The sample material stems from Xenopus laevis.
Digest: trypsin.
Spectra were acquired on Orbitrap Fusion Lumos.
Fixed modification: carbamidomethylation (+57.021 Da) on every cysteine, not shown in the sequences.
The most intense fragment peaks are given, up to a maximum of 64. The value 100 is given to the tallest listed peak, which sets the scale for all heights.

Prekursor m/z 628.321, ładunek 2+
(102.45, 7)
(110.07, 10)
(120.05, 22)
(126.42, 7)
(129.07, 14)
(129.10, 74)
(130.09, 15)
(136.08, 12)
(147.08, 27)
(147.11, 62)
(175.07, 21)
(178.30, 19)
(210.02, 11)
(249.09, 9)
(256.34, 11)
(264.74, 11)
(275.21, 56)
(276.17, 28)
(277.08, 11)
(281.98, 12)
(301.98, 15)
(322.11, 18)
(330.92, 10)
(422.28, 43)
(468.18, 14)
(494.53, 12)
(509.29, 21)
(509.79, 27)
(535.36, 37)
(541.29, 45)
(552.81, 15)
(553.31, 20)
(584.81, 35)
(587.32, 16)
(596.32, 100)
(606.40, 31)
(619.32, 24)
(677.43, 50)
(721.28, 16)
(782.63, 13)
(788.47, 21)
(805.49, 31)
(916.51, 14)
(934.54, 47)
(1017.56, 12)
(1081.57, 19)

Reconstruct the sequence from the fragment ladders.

The neutral mass of the precursor (m/z 628.321, 2+) is 1254.627 Da.

y-ion series, C-terminus onward, starting at 19.018 (water plus a proton):
y1 147.11: +128.09 = K
y2 275.21: +128.10 = K
y3 422.28: +147.07 = F
y4 535.36: +113.08 = L/I
y5 606.40: +71.04 = A
y6 677.43: +71.03 = A
y7 805.49: +128.06 = Q
y8 934.54: +129.05 = E
y9 1081.57: +147.03 = M(+15.99)
Last y ion to whole peptide (MH+): 174.06 = a mass that would fit S + S

b series, N-terminal end first, starting from the mass of a proton (1.007):
b2 175.07: +174.06 = a mass that would fit S + S
b3 322.11: +147.04 = M(+15.99)
b? 721.28: +399.17 = a gap, left open

The steps fix {174.06}M[+15.9949]EQAALFKK, where a mass stands for residues that they leave open. Each L may be isoleucine.

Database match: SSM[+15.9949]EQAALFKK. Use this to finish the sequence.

174.06 Da is SS, whose residues add up to 174.064.
Its calculated mass is 1254.628 Da, and the precursor gives 1254.627.

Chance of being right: 0.99
Peak identities: y1-H2O = 129.10 | y1-NH3 = 130.09 | a2 = 147.08 | y1 = 147.11 | b2 = 175.07 | int M[+15.9949]E-CO = 249.09 | y2 = 275.21 | int FK = 276.17 | int M[+15.9949]E = 277.08 | b3 = 322.11 | y3 = 422.28 | y9-CH4SO^2+ = 509.29 | y4 = 535.36 | y9^2+ = 541.29 | y10^2+ = 584.81 | parent-CH4SO^2+ = 596.32 | y5 = 606.40 | parent-H2O^2+ = 619.32 | y6 = 677.43 | b7 = 721.28 | y7-NH3 = 788.47 | y7 = 805.49 | y8 = 934.54 | y9 = 1081.57